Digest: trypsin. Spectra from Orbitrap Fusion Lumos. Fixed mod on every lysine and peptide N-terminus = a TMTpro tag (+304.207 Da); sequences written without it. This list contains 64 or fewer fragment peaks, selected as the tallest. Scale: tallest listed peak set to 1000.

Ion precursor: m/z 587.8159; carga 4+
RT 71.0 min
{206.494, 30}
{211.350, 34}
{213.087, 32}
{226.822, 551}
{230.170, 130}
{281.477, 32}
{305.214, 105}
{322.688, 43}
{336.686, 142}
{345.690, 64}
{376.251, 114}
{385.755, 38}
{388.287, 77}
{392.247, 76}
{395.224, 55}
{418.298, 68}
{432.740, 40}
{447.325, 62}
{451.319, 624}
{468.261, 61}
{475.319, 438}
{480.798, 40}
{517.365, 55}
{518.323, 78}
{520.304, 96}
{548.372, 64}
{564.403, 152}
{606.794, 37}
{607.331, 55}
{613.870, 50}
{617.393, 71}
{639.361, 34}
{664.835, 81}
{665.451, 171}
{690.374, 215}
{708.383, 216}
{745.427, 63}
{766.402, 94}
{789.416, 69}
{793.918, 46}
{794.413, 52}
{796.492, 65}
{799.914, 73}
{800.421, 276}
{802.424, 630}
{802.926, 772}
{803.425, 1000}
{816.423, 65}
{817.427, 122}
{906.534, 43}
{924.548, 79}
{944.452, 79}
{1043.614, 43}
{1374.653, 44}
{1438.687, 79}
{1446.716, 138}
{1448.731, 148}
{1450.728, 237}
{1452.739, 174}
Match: SQSTVGAGDSMVGAMTLK
Estimated confidence: high, 99%
Molecular formula: C86[13C]14H172N22[15N]4O33S2 | Theoretical neutral mass: 2347.2373 Da | Precursor mass error: -1.2 ppm | Bonds covered: 9 of 17 | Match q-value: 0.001 | Stretches of unproven order: V5-V12, G13-A14
Ion assignments:
305.214 → whole tag
392.247 → b1
451.319 → y1
520.304 → b2
564.403 → y2
607.331 → b3
665.451 → y3
690.374 → b4-H2O
708.383 → b4
796.492 → y4
906.534 → y6-H2O
924.548 → y6